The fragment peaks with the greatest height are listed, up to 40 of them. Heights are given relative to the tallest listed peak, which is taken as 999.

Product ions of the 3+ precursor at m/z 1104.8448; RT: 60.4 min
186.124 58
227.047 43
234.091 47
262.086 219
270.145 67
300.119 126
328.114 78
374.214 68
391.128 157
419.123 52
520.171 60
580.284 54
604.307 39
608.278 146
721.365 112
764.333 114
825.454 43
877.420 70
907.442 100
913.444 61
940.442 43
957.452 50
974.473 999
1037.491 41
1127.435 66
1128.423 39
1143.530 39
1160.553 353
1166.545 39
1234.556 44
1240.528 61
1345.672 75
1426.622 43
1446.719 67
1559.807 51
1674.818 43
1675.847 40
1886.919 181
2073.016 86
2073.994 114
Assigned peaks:
| m/z | ion |
|---|---|
| 234.091 | a2 |
| 262.086 | b2 |
| 328.114 | internal PDD |
| 374.214 | y3 |
| 391.128 | b3 |
| 419.123 | internal C[Carbamidomethyl]EE |
| 520.171 | b4 |
| 604.307 | y5 |
| 764.333 | y6 |
| 877.420 | y7 |
| 957.452 | y8-NH3 |
| 974.473 | y8 |
| 1127.435 | b11 |
| 1143.530 | y9-NH3 |
| 1160.553 | y9 |
| 1240.528 | b12 |
| 1345.672 | y10 |
| 1426.622 | b13 |
| 1446.719 | y11 |
| 1559.807 | y12 |
| 1674.818 | y13 |
| 1886.919 | y15 |
| 2073.016 | y16 |
Possible peptides:
1. TC[Carbamidomethyl]EEPASSGAHIWPDDITK[Carbamidomethyl]WPIC[Carbamidomethyl]TEQAR (prob. 90%)
Mods: carbamidomethylation on C2, carbamidomethylation on K19 and carbamidomethylation on C23 | Calculated mass: 3311.4976 Da | Bond coverage: 16 of 27 | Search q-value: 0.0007 | Precursor neutral mass: 3311.513 Da | Residues the ladder does not order: T1-C2, P5-H11, P14-D15, T24-E25, Q26-R28

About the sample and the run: In terms of species, the sample is from Homo sapiens. Conditions of this sample: material: cells (anti-HA immunoprecipitate); genotype: HA-iRhom2 wild type; treatment: GFP control; medium: DMEM high glucose with 10% FBS; extract: anti-HA pull-down, on-bead tryptic digest. Digestion was done with trypsin. Acquisition details: instrument Q Exactive, fragmentation HCD.